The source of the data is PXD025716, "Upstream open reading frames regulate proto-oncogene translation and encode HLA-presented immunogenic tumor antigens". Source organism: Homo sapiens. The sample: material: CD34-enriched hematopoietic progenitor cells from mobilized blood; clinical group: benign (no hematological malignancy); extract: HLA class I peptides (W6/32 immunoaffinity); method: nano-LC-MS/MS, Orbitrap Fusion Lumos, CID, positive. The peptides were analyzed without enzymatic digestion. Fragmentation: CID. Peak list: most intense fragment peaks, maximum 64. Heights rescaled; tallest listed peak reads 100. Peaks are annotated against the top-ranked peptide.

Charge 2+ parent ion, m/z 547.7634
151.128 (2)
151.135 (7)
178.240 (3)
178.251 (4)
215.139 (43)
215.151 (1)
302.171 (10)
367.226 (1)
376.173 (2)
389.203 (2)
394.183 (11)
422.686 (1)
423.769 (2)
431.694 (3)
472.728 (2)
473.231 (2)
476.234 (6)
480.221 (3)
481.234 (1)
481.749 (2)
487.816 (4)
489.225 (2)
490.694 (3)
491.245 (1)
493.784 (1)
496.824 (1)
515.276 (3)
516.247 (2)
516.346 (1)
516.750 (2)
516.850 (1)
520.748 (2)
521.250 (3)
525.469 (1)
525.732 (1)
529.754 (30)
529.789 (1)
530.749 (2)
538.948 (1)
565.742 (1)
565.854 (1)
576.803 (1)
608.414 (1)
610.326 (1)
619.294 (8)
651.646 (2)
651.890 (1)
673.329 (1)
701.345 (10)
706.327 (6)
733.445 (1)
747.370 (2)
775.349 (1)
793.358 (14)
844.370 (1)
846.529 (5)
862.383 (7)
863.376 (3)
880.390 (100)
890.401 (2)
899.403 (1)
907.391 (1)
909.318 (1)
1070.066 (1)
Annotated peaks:
m/z 215.139: y2
m/z 302.171: y3
m/z 389.203: y4
m/z 476.234: y5
m/z 701.345: y7
m/z 394.183: b3
m/z 619.294: b5
m/z 706.327: b6
m/z 793.358: b7
m/z 880.390: b8
m/z 489.225: b9^2
m/z 376.173: b3-H2O
m/z 775.349: b7-H2O
m/z 862.383: b8-H2O
m/z 431.694: b8-H2O^2
m/z 480.221: b9-H2O^2
Peptide call: HQQPQSSSPV 0.99
Molecular formula: C45H71N15O17
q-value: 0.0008
Protein: Paxillin (PXN, P49023)